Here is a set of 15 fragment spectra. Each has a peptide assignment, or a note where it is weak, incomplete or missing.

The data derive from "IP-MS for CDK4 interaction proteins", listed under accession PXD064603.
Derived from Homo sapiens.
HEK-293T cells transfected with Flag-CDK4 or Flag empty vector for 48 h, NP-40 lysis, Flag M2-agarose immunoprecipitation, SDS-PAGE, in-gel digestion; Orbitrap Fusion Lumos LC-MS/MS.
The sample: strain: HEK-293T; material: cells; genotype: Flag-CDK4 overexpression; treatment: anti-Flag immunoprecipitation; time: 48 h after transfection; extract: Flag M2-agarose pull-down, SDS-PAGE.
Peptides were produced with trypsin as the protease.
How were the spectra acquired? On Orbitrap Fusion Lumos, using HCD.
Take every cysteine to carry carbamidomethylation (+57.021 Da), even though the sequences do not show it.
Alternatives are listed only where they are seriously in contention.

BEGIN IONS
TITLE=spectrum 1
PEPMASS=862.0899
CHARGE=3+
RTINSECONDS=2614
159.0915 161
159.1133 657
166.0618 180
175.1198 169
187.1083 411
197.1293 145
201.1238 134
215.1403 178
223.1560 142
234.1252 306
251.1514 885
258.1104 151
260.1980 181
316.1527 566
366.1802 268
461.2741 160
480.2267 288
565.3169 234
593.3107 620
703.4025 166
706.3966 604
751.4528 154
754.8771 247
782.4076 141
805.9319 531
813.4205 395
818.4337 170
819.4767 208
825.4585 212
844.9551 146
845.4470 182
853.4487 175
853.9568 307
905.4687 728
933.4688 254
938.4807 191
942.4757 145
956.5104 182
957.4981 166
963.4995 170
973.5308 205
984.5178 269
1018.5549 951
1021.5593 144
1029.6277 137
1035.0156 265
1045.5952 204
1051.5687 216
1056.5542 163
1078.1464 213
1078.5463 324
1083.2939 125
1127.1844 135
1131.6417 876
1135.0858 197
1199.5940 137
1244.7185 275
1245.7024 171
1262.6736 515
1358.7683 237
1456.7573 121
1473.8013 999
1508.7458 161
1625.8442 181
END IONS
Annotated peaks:
159.0915  Imm-W
159.1133  a2
187.1083  b2
260.1980  y2
316.1527  b3
782.4076  y6
813.4205  y14²⁺
933.4688  y16-NH3²⁺
1035.0156  y17²⁺
1051.5687  y9
1078.5463  y18²⁺
1135.0858  y19²⁺
1199.5940  y20²⁺
1262.6736  y11
1625.8442  y14
Peptide call: SVELSWQEPEHPNGVITEYEIK
Chance of being right: 90%

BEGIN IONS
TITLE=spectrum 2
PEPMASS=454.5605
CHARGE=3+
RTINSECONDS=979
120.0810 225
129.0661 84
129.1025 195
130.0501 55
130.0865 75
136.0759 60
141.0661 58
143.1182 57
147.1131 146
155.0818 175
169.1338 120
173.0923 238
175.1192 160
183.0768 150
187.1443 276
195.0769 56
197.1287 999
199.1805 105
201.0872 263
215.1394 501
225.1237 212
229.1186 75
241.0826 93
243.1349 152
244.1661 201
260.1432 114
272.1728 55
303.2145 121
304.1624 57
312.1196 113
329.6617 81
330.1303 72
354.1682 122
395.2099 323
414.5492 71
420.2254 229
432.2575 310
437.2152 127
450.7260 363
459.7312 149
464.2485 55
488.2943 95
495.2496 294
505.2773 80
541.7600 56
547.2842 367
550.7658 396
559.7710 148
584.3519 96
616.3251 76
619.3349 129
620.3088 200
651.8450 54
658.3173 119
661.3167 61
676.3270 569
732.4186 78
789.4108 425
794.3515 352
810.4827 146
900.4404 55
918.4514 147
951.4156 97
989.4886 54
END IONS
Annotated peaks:
175.1192  y1
241.0826  b2-H2O
303.2145  y2
488.2943  y4
619.3349  y5
732.4186  y6
Peptide call: EEEEILMANKR
Chance of being right: 80%

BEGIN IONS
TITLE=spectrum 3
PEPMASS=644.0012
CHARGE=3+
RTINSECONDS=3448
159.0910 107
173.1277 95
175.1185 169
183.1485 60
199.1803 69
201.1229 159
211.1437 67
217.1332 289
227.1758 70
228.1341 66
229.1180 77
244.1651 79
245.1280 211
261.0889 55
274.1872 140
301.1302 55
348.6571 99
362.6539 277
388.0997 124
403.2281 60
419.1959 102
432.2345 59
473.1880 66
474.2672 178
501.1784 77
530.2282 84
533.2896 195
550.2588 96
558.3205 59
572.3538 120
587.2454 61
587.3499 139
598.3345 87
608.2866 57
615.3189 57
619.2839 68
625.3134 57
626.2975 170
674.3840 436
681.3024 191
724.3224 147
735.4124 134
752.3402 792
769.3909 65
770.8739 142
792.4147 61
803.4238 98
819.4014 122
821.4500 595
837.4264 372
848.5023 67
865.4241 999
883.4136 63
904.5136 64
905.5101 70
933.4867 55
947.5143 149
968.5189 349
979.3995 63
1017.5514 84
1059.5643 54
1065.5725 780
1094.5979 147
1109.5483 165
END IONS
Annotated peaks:
173.1277  int. SL-CO
175.1185  y1
183.1485  int. LP-CO
201.1229  int. SL
211.1437  int. LP
217.1332  int. PF-CO
229.1180  int. EV
245.1280  int. PF
261.0889  int. EM
274.1872  y2
403.2281  y3
474.2672  y4
533.2896  y9²⁺
550.2588  b4
587.3499  y5
674.3840  y6
681.3024  b5
752.3402  b6
821.4500  y7
837.4264  a7
865.4241  b7
968.5189  y8
1065.5725  y9
1109.5483  b9
Peptide call: RYTEMALPFFSLAEVR
Chance of being right: 99%

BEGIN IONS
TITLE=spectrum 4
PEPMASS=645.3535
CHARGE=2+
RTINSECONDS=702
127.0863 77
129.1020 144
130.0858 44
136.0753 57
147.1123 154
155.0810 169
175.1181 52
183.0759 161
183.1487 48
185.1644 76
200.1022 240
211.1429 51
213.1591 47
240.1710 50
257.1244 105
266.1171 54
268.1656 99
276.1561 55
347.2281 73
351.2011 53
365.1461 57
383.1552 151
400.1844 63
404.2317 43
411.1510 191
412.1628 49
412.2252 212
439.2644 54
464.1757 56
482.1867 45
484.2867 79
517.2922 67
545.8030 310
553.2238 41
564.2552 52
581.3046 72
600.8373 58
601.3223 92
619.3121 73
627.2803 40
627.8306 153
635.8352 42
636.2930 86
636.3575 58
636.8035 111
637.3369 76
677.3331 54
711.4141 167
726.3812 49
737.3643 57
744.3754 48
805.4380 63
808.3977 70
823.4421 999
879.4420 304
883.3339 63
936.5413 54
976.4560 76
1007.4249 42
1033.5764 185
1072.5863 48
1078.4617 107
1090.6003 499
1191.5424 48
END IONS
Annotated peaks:
127.0863  int. GP-CO
129.1020  y1-H2O
130.0858  y1-NH3
147.1123  y1
155.0810  int. GP
183.0759  b2-NH3
183.1487  int. PL-CO
200.1022  b2
211.1429  int. PL
257.1244  b3
268.1656  int. GPL
347.2281  y3
412.2252  y7²⁺
484.2867  y4
517.2922  y9²⁺
545.8030  y10²⁺
564.2552  int. PNQHS
601.3223  y11-NH3²⁺
677.3331  int. PNQHSL
726.3812  y6
805.4380  y7-H2O
823.4421  y7
1033.5764  y9
1072.5863  y10-H2O
1090.6003  y10
Peptide call: AQGPLPNQHSLK
Chance of being right: 99%

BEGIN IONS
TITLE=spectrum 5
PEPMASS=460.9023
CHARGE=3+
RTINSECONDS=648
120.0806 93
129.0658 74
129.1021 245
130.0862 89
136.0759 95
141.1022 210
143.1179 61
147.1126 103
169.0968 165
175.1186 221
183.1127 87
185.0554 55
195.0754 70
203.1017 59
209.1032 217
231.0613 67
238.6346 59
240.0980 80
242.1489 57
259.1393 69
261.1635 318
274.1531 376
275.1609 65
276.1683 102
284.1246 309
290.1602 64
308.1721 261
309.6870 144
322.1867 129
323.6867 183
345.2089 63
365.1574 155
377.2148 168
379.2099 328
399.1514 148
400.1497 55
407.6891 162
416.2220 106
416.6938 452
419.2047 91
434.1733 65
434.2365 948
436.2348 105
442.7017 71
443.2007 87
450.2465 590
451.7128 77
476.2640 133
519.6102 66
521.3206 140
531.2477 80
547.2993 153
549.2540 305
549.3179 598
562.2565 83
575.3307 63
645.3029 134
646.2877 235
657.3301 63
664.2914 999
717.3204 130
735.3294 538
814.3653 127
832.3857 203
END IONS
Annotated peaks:
141.1022  int. PA-CO
169.0968  int. PA
175.1186  y1
203.1017  int. TT
209.1032  int. HA
231.0613  int. DD
242.1489  b2
259.1393  y2-NH3
275.1609  b5²⁺
276.1683  y2
284.1246  int. PAD
308.1721  int. HAV
323.6867  b6²⁺
377.2148  y3
379.2099  b3
399.1514  int. PADD
407.6891  y8-H2O²⁺
416.2220  y4-H2O
416.6938  y8²⁺
434.2365  y4
450.2465  b4
521.3206  a5
531.2477  y5-H2O
549.3179  b5
646.2877  y6-H2O
664.2914  y6
717.3204  y7-H2O
735.3294  y7
814.3653  y8-H2O
832.3857  y8
Peptide call: LQHAVPADDGTTR
Chance of being right: 99%

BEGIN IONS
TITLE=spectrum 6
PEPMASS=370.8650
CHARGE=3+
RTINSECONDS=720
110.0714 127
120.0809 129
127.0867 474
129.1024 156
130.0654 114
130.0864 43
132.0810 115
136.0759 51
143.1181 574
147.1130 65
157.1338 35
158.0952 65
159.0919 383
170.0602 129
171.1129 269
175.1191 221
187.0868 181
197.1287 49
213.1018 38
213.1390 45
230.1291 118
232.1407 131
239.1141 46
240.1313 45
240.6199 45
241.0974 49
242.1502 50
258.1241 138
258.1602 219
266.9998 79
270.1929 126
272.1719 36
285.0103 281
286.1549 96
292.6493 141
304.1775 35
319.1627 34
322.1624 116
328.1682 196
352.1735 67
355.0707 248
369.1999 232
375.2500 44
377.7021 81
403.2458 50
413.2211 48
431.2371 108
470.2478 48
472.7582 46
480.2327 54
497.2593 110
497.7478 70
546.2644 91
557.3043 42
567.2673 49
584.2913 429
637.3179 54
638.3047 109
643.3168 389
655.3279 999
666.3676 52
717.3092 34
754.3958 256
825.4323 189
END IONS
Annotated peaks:
110.0714  Imm-H
143.1181  int. AV-CO
158.0952  y1-NH3
159.0919  Imm-W
171.1129  int. AV
175.1191  y1
230.1291  int. WA-CO
232.1407  y2
240.6199  y4-NH3²⁺
242.1502  int. AVA
258.1241  int. WA
258.1602  a2
286.1549  b2
292.6493  y5²⁺
319.1627  y6-H2O²⁺
328.1682  y6²⁺
352.1735  y3-NH3
369.1999  y3
377.7021  y7²⁺
413.2211  y8²⁺
480.2327  y4-NH3
497.2593  y4
497.7478  y9-NH3²⁺
567.2673  y5-NH3
584.2913  y5
637.3179  y6-H2O
638.3047  y6-NH3
655.3279  y6
754.3958  y7
825.4323  y8
Peptide call: VWAVASQHGR
Chance of being right: 99%

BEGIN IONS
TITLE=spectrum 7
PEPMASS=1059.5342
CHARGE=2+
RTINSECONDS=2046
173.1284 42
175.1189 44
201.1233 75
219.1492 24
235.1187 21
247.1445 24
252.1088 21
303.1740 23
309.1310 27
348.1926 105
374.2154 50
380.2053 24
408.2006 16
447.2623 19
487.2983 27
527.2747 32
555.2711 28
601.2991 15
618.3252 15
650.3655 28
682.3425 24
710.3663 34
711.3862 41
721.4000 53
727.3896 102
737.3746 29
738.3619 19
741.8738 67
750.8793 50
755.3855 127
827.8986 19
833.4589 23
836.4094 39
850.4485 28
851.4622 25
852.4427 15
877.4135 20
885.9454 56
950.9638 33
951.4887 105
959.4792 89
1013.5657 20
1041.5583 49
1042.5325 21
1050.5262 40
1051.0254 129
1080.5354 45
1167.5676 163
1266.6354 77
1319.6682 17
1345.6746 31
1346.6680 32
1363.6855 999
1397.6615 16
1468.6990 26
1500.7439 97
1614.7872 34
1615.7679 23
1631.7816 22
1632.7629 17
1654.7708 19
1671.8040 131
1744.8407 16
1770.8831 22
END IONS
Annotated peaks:
173.1284  a2
175.1189  y1
201.1233  b2
219.1492  int. VF-CO
235.1187  int. HP
247.1445  int. VF
252.1088  int. NH
303.1740  y2
309.1310  int. GNH
348.1926  b3
374.2154  y3
408.2006  int. VGNH
447.2623  b4
487.2983  y4
601.2991  b6-NH3
618.3252  b6
650.3655  y5
682.3425  y12²⁺
721.4000  y6
727.3896  a7
737.3746  b7-H2O
738.3619  b7-NH3
741.8738  y13-H2O²⁺
750.8793  y13²⁺
755.3855  b7
827.8986  y15-NH3²⁺
836.4094  y15²⁺
850.4485  y7
852.4427  b8
885.9454  y16²⁺
950.9638  y17-NH3²⁺
959.4792  y17²⁺
1050.5262  precursor-H2O²⁺
1051.0254  precursor-NH3²⁺
1080.5354  y9
1167.5676  b11
1266.6354  y11
1345.6746  y12-H2O
1346.6680  y12-NH3
1363.6855  y12
1397.6615  b13
1468.6990  b14
1500.7439  y13
1614.7872  y14
1631.7816  b15
1654.7708  y15-NH3
1671.8040  y15
1744.8407  b16
1770.8831  y16
Peptide call: TVFVGNHPVSETEAYIAQR
Chance of being right: 99%

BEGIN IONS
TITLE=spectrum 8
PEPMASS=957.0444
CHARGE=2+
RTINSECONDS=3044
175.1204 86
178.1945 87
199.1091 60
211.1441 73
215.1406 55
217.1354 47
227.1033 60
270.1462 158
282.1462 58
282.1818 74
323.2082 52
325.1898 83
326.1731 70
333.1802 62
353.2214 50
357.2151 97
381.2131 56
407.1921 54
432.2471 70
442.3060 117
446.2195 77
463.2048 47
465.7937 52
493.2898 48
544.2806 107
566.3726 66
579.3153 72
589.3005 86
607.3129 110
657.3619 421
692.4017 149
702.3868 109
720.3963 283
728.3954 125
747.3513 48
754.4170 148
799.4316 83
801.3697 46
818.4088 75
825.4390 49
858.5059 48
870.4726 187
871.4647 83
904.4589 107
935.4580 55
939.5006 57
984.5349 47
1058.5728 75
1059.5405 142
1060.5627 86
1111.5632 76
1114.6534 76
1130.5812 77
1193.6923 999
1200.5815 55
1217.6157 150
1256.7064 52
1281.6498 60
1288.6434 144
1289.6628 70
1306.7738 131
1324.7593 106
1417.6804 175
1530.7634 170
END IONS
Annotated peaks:
211.1441  int. LP
227.1033  b2-NH3
325.1898  int. PQV
333.1802  y3
407.1921  b3
432.2471  y4
579.3153  a5
589.3005  b5-H2O
607.3129  b5
657.3619  y6
692.4017  a6
702.3868  b6-H2O
720.3963  b6
728.3954  y7
799.4316  y8
870.4726  y9
1114.6534  b10
1193.6923  y12
1306.7738  y13
Peptide call: KDYSLLPLLAAAPQVGEK
Chance of being right: 99%

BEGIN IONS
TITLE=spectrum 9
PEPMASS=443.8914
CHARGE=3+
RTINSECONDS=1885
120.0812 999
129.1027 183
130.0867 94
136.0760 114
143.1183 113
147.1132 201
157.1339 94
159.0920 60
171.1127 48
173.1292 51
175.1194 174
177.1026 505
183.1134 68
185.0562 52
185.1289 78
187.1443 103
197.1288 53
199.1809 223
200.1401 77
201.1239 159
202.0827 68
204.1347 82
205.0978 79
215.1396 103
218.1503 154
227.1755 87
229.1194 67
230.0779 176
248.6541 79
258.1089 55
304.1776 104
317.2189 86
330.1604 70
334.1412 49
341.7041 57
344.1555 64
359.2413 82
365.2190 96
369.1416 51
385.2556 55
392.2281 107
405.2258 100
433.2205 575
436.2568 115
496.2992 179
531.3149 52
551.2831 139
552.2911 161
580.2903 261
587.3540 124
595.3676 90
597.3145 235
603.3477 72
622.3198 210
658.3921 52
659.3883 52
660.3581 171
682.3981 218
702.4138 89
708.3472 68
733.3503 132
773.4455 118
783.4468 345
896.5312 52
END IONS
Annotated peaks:
120.0812  Imm-F
129.1027  y1-H2O
130.0867  y1-NH3
147.1132  y1
183.1134  y3²⁺
200.1401  y2-H2O
201.1239  y2-NH3
218.1503  y2
258.1089  int. ADA
304.1776  b2
334.1412  int. DAF
365.2190  y3
405.2258  a3
433.2205  b3
436.2568  y4
551.2831  y5
552.2911  a4
580.2903  b4
622.3198  y6
708.3472  b5
733.3503  y7-NH3
Peptide call: RFEFQADAFAK
Chance of being right: 99%

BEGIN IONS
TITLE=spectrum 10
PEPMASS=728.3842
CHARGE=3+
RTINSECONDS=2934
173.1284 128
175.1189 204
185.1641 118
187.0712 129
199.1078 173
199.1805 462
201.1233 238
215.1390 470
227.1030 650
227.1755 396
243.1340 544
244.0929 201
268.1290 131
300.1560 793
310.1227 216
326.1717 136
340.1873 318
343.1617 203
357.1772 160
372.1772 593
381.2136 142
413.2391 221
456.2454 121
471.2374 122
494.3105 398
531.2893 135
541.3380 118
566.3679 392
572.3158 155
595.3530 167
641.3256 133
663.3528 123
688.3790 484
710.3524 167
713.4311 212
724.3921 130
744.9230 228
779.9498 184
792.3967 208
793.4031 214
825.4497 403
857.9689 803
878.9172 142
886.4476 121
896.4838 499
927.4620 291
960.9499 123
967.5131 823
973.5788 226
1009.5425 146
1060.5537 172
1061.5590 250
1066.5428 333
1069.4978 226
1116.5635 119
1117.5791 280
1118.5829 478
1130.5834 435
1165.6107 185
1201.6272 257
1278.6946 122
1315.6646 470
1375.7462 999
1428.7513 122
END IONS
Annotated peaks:
187.0712  b2
300.1560  b3
343.1617  int. VNE
357.1772  int. NEI
413.2391  b4
456.2454  int. LVNE
494.3105  y4
595.3530  y5
724.3921  y6
825.4497  y7
896.4838  y8
967.5131  y9
1130.5834  y10
1201.6272  y11
1315.6646  y12
1428.7513  y13
Peptide call: ADLLVNEINAYAATETPHLK
Chance of being right: 99%

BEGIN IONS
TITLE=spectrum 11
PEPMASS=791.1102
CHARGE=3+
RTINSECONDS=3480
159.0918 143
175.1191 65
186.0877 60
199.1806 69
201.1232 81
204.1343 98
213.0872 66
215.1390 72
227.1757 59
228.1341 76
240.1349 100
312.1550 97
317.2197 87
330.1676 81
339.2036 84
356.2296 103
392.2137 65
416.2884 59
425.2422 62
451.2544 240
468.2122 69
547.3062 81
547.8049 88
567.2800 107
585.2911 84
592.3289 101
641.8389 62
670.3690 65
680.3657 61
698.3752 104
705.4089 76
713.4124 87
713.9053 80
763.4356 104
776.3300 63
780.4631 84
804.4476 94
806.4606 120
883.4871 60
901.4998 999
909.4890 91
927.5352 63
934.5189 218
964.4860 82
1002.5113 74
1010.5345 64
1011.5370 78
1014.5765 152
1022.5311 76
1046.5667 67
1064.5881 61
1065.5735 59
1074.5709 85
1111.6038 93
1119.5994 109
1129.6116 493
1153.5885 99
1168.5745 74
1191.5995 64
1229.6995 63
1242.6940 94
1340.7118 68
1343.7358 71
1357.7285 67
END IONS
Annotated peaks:
201.1232  int. TV
204.1343  y2
213.0872  int. PD
215.1390  int. TI
240.1349  b2-NH3
312.1550  int. VPD
317.2197  y3
330.1676  int. TID
339.2036  b3-NH3
356.2296  b3
416.2884  y4
425.2422  int. PDVL
451.2544  y9²⁺
585.2911  int. PTDATV
670.3690  b12-H2O²⁺
713.9053  y14-H2O²⁺
763.4356  b7-NH3
780.4631  b7
804.4476  y8
883.4871  y9-H2O
901.4998  y9
927.5352  b8
1011.5370  b9-NH3
1014.5765  y10
1111.6038  b10-H2O
1129.6116  b10
1242.6940  b11
1340.7118  b12-NH3
1343.7358  y13
1357.7285  b12
Peptide call: QKVPDVLFTTIDLPTDATVIGK
Chance of being right: 99%

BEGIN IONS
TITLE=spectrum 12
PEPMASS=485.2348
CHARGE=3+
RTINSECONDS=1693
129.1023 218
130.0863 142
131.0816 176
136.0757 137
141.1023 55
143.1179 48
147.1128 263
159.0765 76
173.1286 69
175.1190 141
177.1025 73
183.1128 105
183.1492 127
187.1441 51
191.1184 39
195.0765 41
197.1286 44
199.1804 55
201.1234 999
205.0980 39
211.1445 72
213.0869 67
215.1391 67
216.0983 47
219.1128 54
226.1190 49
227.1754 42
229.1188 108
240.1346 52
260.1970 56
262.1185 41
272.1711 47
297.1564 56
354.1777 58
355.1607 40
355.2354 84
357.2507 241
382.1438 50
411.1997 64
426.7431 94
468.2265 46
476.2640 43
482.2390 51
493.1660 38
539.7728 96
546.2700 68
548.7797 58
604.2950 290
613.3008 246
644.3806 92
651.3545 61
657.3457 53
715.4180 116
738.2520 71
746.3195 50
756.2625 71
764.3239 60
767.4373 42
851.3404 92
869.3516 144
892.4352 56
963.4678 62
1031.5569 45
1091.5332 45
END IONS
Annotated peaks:
129.1023  y1-H2O
130.0863  y1-NH3
131.0816  a2
147.1128  y1
159.0765  b2
216.0983  b3
482.2390  y8²⁺
546.2700  y10²⁺
892.4352  y7
963.4678  y8
1091.5332  y10
Peptide call: SAGFGAAGEHFFQK
Chance of being right: 90%

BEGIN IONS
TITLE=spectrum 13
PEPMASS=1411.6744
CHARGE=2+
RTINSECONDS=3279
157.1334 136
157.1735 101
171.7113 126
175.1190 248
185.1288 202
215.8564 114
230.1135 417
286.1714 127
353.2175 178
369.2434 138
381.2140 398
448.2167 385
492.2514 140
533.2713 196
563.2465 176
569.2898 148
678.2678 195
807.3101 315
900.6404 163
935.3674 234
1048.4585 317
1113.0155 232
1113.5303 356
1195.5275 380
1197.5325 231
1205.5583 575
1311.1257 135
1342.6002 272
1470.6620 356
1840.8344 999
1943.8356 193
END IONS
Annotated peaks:
157.1334  a2
175.1190  y1
185.1288  b2
230.1135  int. TQ
286.1714  b3
381.2140  int. PSPV
448.2167  y4
563.2465  y5
569.2898  int. PSPVST
678.2678  y6
807.3101  y7
935.3674  y8
1048.4585  y9
1113.0155  y20²⁺
1195.5275  y10
1311.1257  y24-NH3²⁺
1342.6002  y11
1470.6620  y12
1840.8344  y16
Peptide call: ALTQPSPVSTPSSVQFFLQEDDSADR
Chance of being right: 99%

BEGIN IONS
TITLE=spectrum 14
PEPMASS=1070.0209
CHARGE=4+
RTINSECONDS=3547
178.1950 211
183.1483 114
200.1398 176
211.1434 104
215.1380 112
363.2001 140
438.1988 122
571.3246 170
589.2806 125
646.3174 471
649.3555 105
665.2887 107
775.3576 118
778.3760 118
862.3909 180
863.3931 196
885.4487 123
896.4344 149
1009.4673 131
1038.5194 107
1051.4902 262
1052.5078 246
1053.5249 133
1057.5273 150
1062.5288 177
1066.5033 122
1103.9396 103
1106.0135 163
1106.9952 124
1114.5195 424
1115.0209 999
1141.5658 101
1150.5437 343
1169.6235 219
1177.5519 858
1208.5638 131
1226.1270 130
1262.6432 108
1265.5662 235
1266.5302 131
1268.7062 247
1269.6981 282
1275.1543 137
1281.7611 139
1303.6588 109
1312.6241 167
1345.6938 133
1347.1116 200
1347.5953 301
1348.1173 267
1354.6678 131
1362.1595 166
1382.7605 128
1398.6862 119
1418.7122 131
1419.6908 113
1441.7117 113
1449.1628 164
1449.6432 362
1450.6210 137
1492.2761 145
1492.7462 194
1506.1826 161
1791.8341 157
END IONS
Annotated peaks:
363.2001  y3
438.1988  int. PPQD
589.2806  y11²⁺
646.3174  y6
775.3576  y7
862.3909  y8
863.3931  y8 13C
1009.4673  y9
1106.0135  y20-NH3²⁺
1114.5195  y20²⁺
1115.0209  y20²⁺ 13C
1169.6235  b12
1177.5519  y11
1268.7062  b13
1303.6588  b25-H2O²⁺
Peptide call: ISGLGGMKPNTLVLGFYDDAPPQDHFLTDPAFSEPADSTR
Chance of being right: 90%

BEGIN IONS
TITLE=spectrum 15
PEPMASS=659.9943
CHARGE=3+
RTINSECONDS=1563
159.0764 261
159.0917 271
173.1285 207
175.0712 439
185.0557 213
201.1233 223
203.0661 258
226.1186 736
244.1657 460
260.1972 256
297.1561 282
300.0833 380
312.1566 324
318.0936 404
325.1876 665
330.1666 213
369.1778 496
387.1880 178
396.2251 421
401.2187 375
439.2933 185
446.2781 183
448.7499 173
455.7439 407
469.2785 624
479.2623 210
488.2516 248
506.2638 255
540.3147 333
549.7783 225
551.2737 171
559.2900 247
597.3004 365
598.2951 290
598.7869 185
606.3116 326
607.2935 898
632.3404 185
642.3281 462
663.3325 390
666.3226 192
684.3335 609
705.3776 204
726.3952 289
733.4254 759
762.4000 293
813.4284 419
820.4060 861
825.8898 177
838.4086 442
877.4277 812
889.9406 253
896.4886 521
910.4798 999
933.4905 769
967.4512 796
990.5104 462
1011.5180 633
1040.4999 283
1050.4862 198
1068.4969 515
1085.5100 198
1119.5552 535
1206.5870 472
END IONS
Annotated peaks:
159.0917  Imm-W
244.1657  y2
297.1561  int. APQ
455.7439  y8²⁺
469.2785  y4
506.2638  y9²⁺
540.3147  y5
597.3004  b5
666.3226  b6-H2O
684.3335  b6
726.3952  y6
813.4284  y7
838.4086  b8
910.4798  y8
967.4512  b9
1040.4999  a10
1050.4862  b10-H2O
1068.4969  b10
Peptide call: RPEVDSPGETPSWAPQPK
Chance of being right: 99%